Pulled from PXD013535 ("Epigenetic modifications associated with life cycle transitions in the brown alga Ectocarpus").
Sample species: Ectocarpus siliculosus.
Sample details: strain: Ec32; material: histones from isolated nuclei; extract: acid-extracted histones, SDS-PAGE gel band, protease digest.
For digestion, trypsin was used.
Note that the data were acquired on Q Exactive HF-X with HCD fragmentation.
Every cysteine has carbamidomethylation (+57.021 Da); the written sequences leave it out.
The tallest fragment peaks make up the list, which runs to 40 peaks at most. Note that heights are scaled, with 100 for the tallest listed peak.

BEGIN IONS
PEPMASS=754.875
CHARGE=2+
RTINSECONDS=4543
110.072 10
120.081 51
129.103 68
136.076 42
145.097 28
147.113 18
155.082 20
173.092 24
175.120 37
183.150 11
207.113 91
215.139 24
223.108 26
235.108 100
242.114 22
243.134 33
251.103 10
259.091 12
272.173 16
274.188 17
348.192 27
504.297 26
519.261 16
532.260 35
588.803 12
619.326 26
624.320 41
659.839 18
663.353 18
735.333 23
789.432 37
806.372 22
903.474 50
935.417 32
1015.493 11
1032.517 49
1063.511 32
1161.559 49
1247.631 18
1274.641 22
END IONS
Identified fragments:
m/z 175.12: y1+
m/z 274.19: y2+
m/z 504.30: y4+
m/z 619.33: y5+
m/z 789.43: y7+
m/z 903.47: y8+
m/z 1032.52: y9+
m/z 1161.56: y10+
m/z 1274.64: y11+
m/z 235.11: b2+
m/z 348.19: b3+
m/z 1015.49: y9-NH3+
m/z 207.11: a2+
m/z 215.14: internal LE-CO
m/z 243.13: internal LE
m/z 259.09: internal EE
m/z 120.08: immonium F
Proposed peptide: SFLEENGLDMVVR
Probability: 99%
Alternative assignments: none close
Modified residues: none
Chemical formula: C65H105N17O22S
Matched intensity: 54%
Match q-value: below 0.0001
Organism: Ectocarpus siliculosus
Neutral mass: 1507.735 Da
Order not fixed by the main ion series: S1-F2, G7-L8, M10-V11